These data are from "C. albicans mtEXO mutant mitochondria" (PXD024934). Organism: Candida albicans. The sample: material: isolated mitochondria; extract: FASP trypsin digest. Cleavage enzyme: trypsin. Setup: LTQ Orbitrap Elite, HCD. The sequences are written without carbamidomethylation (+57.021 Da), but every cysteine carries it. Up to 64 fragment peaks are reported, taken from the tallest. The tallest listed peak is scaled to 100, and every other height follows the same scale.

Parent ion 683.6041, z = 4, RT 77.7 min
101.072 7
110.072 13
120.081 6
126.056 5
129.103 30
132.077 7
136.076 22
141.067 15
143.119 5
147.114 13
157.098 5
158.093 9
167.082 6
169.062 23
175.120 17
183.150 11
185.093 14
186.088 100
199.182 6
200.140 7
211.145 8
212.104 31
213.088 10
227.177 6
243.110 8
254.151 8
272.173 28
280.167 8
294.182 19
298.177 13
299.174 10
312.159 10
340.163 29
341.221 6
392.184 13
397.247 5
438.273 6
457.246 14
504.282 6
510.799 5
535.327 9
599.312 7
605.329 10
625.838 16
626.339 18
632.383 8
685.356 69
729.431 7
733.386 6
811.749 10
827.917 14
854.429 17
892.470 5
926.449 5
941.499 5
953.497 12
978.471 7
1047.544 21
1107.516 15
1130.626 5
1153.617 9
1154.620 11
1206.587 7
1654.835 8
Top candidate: ANLPNQPDVKPLTHVENMQTTIDR [99%]
Modifications: none | Theoretical neutral mass: 2730.3759 Da | Error: +4.2 ppm | Intensity explained: 38% | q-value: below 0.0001 | Source protein: GOLD domain-containing protein (CAALFM_C205290CA, Q59ZG1) | Order taken from the database: A1-N2, P4-Q6, P7-D8, V9-K10, P11-H14, N17-M18, T21-D23
Assigned peaks: 175.12 [y1] | 504.28 [y4] | 605.33 [y5] | 733.39 [y6] | 978.47 [y8] | 1107.52 [y9] | 1206.59 [y10] | 1654.84 [y14] | 827.92 [y14^2] | 941.50 [y16^2] | 1047.54 [y18^2] | 811.75 [y21^3] | 186.09 [b2] | 299.17 [b3] | 169.06 [b2-NH3] | 158.09 [a2] | 312.16 [internal PDV] | 340.16 [internal PNQ] | 101.07 [imm. Q] | 110.07 [imm. H]